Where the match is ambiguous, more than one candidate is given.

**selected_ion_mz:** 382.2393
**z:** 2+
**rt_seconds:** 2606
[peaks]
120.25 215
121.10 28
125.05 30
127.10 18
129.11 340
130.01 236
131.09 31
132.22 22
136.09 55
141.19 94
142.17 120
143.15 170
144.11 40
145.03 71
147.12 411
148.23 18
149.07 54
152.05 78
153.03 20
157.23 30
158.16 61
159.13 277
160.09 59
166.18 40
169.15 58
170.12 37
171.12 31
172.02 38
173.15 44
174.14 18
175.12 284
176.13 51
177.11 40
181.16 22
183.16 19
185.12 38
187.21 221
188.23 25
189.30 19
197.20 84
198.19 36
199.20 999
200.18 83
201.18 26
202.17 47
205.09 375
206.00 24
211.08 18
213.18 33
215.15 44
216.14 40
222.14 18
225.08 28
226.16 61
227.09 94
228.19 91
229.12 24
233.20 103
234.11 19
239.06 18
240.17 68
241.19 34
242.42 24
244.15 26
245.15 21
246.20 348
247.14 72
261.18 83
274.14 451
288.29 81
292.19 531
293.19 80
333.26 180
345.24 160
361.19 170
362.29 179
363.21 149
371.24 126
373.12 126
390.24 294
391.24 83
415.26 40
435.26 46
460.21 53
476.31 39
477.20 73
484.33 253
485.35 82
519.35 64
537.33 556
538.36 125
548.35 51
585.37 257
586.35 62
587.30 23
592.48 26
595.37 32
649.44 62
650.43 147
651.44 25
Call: LIFGSVK
Match confidence: 99%
Chemical formula: C37H62N8O9 | Calculated mass: 762.4640 Da | Precursor mass error: +0.1 ppm | Share of listed intensity explained: 33% | Bonds covered: 6 of 6 | Protein: Formyl-CoA:oxalate CoA-transferase (frc, I7G1A9) | Position in protein: 144-150 | Organism: Mycolicibacterium smegmatis
Fragment ions:
y1-H2O	129.11
y1	147.12
a2	199.20
b2	227.09
y2	246.20
y3	333.26
y4	390.24
y4 13C	391.24
y5-H2O	519.35
y5	537.33
y5 13C	538.36
y6	650.43
y6 13C	651.44

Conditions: The sample is from Mycolicibacterium smegmatis. The sample: material: whole cells; medium: Middlebrook 7H9; time: mid-exponential phase (OD600 0.8); genotype: wild type. Enzyme: trypsin. Acquisition instrument: Orbitrap Fusion. Expect fragment mass errors of up to 0.5 m/z.